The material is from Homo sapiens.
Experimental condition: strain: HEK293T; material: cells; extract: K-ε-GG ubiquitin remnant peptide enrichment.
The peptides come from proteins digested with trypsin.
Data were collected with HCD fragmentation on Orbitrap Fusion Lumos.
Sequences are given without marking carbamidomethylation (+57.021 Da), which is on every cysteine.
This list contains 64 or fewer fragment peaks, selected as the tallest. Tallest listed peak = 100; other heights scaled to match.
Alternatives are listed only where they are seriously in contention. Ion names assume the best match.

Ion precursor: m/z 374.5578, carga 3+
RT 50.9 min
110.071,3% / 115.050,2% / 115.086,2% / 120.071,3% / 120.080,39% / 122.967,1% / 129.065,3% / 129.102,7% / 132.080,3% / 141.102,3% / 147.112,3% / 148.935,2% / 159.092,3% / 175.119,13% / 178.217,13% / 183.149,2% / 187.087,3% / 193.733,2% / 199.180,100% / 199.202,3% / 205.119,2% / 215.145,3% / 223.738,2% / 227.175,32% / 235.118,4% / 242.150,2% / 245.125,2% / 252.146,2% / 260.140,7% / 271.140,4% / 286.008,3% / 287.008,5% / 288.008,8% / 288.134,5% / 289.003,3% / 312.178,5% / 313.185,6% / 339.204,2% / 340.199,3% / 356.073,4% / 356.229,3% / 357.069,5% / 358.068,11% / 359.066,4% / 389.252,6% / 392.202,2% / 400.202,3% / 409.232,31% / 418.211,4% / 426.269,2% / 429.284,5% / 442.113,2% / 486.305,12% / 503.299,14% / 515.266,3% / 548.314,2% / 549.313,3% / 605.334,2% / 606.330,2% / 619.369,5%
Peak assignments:
175.119	y1 +R
312.178	y2 +H
409.232	y3 +P
205.119	y3++
619.369	y5 +PL
356.229	b2 +IK(gg)
503.299	b3 +F
392.202	y3-NH3
339.204	b2-NH3
110.071	immonium H
120.080	immonium F
Likeliest peptide: IK(gg)FPLPHR (0.95)
Modified residues: a diglycine remnant of ubiquitin on K2
Precursor error: +0.9 ppm
Intensity explained: 27%
Backbone bonds with an ion: 5 of 7
Source protein: Large ribosomal subunit protein eL20 (RPL18A, Q02543)
Position in protein: 150-157
Organism: Homo sapiens
Neutral mass: 1120.652 Da